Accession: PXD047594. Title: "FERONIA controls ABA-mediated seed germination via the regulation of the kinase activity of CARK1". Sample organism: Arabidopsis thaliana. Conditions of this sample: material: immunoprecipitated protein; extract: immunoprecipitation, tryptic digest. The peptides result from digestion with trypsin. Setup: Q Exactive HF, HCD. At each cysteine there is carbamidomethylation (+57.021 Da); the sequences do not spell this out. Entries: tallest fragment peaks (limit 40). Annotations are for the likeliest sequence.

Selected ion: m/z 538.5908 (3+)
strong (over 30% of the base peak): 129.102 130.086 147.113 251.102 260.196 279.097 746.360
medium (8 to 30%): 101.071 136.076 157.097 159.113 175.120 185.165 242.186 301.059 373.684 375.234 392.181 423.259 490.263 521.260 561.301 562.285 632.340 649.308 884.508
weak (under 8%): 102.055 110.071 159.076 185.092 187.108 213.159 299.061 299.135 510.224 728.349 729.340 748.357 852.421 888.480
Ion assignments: y1+ (175.120), y4+ (562.285), y5+ (649.308), y6+ (746.360), y6++ (373.684), b5+ (510.224), y6-H2O+ (728.349), y6-NH3+ (729.340), y14-NH3++ (748.357), b2-H2O+ (185.092), PSN internal (299.135), immonium Y (136.076)
Peptide call: TTGSYASSLPSNLCR
Est. probability: 90%
Chemical formula: C66H108N20O25S
Explained intensity: 25%
Cleavages seen: 5 of 14
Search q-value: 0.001
Observed mass: 1612.751 Da
Termini: one end was not made by the enzyme